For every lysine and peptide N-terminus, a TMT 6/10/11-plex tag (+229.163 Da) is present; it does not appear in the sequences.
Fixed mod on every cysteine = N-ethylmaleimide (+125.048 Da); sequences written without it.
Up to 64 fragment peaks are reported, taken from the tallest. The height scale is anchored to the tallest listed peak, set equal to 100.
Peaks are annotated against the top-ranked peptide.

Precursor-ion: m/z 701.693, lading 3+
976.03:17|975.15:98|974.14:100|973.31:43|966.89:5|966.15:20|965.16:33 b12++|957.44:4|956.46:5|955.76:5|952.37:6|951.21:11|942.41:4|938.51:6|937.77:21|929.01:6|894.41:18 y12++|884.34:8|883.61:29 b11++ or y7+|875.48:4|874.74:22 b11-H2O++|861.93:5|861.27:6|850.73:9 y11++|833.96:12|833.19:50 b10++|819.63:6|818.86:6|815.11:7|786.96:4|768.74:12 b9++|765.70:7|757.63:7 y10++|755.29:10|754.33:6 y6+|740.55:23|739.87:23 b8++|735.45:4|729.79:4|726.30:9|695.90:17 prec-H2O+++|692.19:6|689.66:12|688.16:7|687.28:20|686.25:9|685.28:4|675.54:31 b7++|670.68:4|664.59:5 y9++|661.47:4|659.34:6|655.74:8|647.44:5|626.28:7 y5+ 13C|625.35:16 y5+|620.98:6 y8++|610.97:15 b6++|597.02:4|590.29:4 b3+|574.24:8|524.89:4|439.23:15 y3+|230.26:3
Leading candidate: SSWWSKEEGETYR (firm)
PTMs: only the fixed ones | Formula: C89[13C]8H141N21[15N]2O29 | Backbone bonds with an ion: 11 of 12 | Organism: Mus musculus | Measured neutral mass: 2102.057 Da

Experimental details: The sample was sourced from Mus musculus. Enzyme used for proteolysis: trypsin. Acquired on LTQ Orbitrap Velos with CID. The fragment scans are low resolution (about ±0.5 m/z).